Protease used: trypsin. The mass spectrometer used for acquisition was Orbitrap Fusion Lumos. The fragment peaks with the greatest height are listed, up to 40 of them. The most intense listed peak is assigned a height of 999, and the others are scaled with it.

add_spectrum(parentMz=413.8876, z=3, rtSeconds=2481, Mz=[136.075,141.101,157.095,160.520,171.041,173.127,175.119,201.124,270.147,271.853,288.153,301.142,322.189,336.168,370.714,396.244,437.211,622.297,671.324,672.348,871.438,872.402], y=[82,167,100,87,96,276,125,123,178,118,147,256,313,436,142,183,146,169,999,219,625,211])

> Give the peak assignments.
y1 at 175.119, y2 at 322.189, y3 at 437.211, y5 at 671.324, y5^2+ at 336.168, y7 at 871.438, a2 at 141.101, internal SI-CO at 173.127, internal SI at 201.124, internal SIS-H2O at 270.147, internal SIS at 288.153

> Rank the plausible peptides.
APSISIPHDFR
Probability correct: 99%

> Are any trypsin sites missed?
Zero.